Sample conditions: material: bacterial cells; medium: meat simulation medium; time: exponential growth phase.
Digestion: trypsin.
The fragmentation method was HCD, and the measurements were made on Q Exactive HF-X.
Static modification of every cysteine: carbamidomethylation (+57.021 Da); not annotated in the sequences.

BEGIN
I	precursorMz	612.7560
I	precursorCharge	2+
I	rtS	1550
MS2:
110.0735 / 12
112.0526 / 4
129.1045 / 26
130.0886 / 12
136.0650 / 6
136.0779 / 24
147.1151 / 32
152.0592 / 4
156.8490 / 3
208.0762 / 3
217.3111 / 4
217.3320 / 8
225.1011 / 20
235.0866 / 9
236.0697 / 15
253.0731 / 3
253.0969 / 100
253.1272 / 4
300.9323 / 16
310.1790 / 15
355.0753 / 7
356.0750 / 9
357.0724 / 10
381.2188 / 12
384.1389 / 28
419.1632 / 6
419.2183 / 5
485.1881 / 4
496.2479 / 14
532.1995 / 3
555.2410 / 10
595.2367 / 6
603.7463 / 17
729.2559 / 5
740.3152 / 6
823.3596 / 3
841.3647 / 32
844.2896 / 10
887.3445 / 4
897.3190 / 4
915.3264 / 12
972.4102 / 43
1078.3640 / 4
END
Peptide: DHMTEDDAYK
How sure: very strong, 99%
Precursor mass error: +17.1 ppm
Bond coverage: 8 of 9
Protein: Response regulator (eutV, A0A1D2L2J6)
Location: 156-165
Organism: Brochothrix thermosphacta
Observed mass: 1223.497 Da
Peak assignments: immonium H at 110.07; y1-H2O at 129.10; y1-NH3 at 130.09; immonium Y at 136.08; y1 at 147.12; a2 at 225.10; b2-H2O at 235.09; b2 at 253.10; y2 at 310.18; y3 at 381.22; b3 at 384.14; b4 at 485.19; y4 at 496.25; y9++ at 555.24; precursor-H2O++ at 603.75; b6 at 729.26; y6 at 740.32; y7-H2O at 823.36; y7 at 841.36; b7 at 844.29; b8-H2O at 897.32; b8 at 915.33; y8 at 972.41